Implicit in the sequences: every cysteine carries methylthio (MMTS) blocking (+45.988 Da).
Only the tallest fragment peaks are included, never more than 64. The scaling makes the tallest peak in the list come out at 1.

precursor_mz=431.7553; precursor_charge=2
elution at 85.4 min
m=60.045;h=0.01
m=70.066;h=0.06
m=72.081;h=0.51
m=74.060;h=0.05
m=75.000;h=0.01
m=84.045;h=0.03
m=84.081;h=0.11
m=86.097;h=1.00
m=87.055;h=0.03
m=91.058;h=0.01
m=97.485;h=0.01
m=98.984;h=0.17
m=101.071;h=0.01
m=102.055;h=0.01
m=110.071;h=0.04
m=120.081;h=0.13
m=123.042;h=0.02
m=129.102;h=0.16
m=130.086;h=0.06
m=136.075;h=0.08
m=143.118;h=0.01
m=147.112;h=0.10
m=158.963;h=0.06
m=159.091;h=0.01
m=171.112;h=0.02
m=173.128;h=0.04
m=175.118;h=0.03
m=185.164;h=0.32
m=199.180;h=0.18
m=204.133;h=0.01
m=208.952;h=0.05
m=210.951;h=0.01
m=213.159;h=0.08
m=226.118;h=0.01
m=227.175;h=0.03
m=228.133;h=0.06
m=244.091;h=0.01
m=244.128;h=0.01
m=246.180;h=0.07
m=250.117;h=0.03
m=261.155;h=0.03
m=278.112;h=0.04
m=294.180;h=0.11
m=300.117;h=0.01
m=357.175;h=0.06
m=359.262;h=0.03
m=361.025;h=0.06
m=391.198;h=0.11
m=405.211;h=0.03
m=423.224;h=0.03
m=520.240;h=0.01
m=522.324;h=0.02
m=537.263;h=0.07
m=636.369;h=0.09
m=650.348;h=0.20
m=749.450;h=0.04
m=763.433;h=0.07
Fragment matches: 147.112 [y1 +K] | 294.180 [y2 +F] | 423.224 [y3 +E] | 537.263 [y4 +N] | 650.348 [y5 +L] | 763.433 [y6 +L] | 213.159 [b2 +VL] | 129.102 [y1-H2O] | 130.086 [y1-NH3] | 405.211 [y3-H2O] | 520.240 [y4-NH3] | 185.164 [a2] | 199.180 [internal LL-CO] | 227.175 [internal LL] | 228.133 [internal LN] | 244.091 [internal NE] | 357.175 [internal LNE] | 72.081 [imm. V] | 84.045 [imm. E-H2O] | 84.081 [imm. K-NH3] | 86.097 [imm. L/I] | 87.055 [imm. N] | 102.055 [imm. E] | 120.081 [imm. F]
Sequences that fit:
1) VLLNEFK (prob. 99%)
Modifications: none
Molecular formula: C41H67N9O11
Calculated monoisotopic mass: 861.4960 Da
Precursor mass error: +0.0 ppm
Share of listed intensity explained: 73%
Bonds covered: 6 of 6
Organism: Saccharomyces cerevisiae
Order not shown by the fragments: none

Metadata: The analysed material came from Saccharomyces cerevisiae. Sample conditions: material: whole cell lysate, affinity pulldown eluate; medium: YPD; time: mid-exponential phase. The digest was prepared with trypsin. The measurements were made on Q Exactive.